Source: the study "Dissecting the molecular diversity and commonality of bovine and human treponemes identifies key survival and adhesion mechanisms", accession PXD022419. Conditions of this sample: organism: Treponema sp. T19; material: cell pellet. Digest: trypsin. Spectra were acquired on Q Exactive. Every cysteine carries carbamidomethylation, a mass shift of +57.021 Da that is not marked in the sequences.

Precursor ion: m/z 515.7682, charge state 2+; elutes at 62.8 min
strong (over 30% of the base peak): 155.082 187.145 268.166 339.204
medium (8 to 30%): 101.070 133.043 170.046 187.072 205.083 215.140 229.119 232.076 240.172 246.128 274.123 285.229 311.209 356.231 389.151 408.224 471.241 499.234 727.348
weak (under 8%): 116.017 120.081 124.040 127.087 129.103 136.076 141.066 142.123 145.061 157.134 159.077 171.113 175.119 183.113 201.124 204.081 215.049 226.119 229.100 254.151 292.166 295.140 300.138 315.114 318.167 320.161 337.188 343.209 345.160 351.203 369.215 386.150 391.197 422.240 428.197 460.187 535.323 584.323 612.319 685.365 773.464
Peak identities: {"imm C(cam)": 133.043, "y2-H2O": 187.072, "a2": 187.145, "y2": 205.083, "b2": 215.140, "int(LPG)": 268.166, "y3": 318.167, "int(PGIA)": 339.204, "int(IAC)": 345.160, "b4-H2O": 351.203, "b4": 369.215, "int(CLD)": 389.151, "y4-H2O": 460.187, "int(PGIAC)": 499.234, "b6-H2O": 535.323, "int(PGIACL)": 612.319}
Shortlist:
- TLPGIACLDA (90%)
Mass error: +5.2 ppm
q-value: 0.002
Source protein: Phosphoglycerate kinase (pgk, A0AA87NM70)
Measured neutral mass: 1029.522 Da
Order not fixed by the main ion series: T1-L2, P3-G4, I5-C7, D9-A10